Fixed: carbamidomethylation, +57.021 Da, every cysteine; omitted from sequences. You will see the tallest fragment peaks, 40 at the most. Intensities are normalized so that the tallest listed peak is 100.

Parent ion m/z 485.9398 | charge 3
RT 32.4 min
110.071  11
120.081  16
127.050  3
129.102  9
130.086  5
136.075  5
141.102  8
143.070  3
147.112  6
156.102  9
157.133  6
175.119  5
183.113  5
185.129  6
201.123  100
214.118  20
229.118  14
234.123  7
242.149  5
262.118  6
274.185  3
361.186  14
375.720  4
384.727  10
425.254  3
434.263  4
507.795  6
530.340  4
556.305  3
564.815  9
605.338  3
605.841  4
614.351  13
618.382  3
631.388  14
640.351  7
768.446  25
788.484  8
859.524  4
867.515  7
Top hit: DIVNFVHTNLRK
Estimated confidence: 99%
Elemental formula: C65H106N20O18
Error: -1.3 ppm
Bonds covered: 8 of 11
Neutral mass: 1454.798 Da
Peak labels: {"y1+": 147.112, "y4+": 530.340, "y5+": 631.388, "y6+": 768.446, "y6++": 384.727, "y7+": 867.515, "y7++": 434.263, "y8++": 507.795, "y9++": 564.815, "y10++": 614.351, "b2+": 229.118, "y1-H2O+": 129.102, "y1-NH3+": 130.086, "y6-H2O++": 375.720, "y7-H2O++": 425.254, "y9-NH3++": 556.305, "y10-NH3++": 605.841, "a2+": 201.123, "internal VN": 214.118, "internal NF-CO": 234.123, "internal NF": 262.118, "internal VNF": 361.186, "H immonium": 110.071, "F immonium": 120.081}

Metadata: The sample was taken from Homo sapiens. Recorded for this sample: run type: fraction series; strain: MHCC97H; material: cells; health: hepatocellular carcinoma; method: Q Exactive, data-dependent LC-MS/MS. The fragments were produced by HCD.